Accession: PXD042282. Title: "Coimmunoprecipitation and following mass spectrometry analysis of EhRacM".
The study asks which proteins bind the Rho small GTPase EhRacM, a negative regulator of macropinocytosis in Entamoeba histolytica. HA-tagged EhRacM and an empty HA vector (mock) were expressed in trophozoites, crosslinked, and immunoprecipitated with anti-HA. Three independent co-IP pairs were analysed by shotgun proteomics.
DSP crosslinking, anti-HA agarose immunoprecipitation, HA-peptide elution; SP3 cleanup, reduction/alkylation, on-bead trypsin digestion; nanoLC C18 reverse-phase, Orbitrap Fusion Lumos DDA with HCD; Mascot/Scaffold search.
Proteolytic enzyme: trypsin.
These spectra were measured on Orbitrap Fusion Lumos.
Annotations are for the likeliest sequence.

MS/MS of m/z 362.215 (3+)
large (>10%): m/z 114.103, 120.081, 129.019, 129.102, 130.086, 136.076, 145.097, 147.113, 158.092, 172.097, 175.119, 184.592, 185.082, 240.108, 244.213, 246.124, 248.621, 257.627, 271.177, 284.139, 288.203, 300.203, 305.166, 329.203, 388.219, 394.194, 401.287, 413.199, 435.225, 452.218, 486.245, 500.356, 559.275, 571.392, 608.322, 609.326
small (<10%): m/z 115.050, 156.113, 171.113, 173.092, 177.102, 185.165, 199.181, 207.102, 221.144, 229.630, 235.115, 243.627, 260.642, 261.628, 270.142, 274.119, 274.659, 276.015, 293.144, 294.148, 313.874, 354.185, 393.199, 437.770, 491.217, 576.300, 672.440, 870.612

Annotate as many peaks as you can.
ion	m/z
y1-NH3	158.09
y1	175.12
b3(2+)	207.10
b4-H2O(2+)	248.62
b4(2+)	257.63
y2-NH3	271.18
b5-H2O(2+)	284.14
y2	288.20
b5(2+)	293.14
y3	401.29
b3	413.20
y4	500.36
y5	571.39
y6	672.44

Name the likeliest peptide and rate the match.
KM[+15.9949]HTAVIIR (prob. 99%)

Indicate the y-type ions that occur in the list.
y1, y2, y3, y4, y5 and y6.

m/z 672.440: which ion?
The peak at m/z 672.440 is the ion y6, which here means the last 6 residues (TAVIIR), charge 1+.

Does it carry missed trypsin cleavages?
No cut occurred after K1, so the count is 1.

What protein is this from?
60S ribosomal protein L23, putative (EHI_051710, C4LVB0), residues 75 to 83.